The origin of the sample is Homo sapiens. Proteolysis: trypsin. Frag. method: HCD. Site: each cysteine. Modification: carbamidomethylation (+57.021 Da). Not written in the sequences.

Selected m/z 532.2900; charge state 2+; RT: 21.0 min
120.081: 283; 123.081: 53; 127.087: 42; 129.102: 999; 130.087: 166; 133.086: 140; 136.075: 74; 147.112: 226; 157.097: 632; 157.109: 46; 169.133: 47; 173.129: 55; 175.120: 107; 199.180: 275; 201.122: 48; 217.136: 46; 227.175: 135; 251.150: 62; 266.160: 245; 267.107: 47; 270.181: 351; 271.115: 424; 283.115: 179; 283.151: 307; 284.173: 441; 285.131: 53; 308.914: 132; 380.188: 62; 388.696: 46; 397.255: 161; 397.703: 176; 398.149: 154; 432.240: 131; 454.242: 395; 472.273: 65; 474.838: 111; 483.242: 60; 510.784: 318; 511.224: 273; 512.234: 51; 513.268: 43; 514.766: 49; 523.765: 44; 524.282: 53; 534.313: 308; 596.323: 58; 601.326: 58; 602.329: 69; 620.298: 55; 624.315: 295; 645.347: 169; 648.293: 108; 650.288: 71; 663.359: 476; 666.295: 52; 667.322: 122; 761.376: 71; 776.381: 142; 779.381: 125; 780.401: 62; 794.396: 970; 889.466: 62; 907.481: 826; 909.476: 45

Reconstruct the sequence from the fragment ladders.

At charge 2+, a precursor m/z of 532.2900 gives a neutral mass of 1062.565 Da.

With water plus a proton (19.018) as the starting point, the y ladder from the C-terminus reads:
y1 147.112: +128.094 = K
y2 284.173: +137.061 = H
y3 397.255: +113.082 = L/I
y4 534.313: +137.058 = H
y5 663.359: +129.046 = E
y6 794.396: +131.037 = M
y7 907.481: +113.085 = L/I
Whole peptide (MH+) minus the last y ion: 156.09 = possibly R, or G + V (order not shown)

From the N-terminus, the b series, with one proton (1.007) as its origin:
b? 157.097: +156.090 = possibly R, or G + V (order not shown)
b? 270.181: +113.084 = L/I
b? 667.322: +397.141 = residues not identified by this step
b? 780.401: +113.079 = L/I
Delta (MH+ - H2O - last b): 265.16 = possibly H + K (order not shown)

The steps fix <156.090>LMEHLHK, where a mass stands for residues that they leave open. L stands for leucine or isoleucine, which have the same mass.

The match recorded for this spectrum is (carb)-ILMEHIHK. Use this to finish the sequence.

(carb)-I weighs 156.090, for the gap of 156.090.
Total: 1062.564 Da calculated, 1062.565 Da from the precursor.

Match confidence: 99%
Fragment ions:
mz,ion
129.102,a(1)
130.087,y(1)-NH3
147.112,y(1)
157.097,b(1)
251.150,internal-HI
266.160,y(2)-H2O
267.107,internal-EH
270.181,b(2)
284.173,y(2)
388.696,y(6)-H2O 2+
397.255,y(3)
397.703,y(6) 2+
398.149,internal-MEH
454.242,y(7) 2+
534.313,y(4)
645.347,y(5)-H2O
663.359,y(5)
667.322,b(5)
776.381,y(6)-H2O
780.401,b(6)
794.396,y(6)
889.466,y(7)-H2O
907.481,y(7)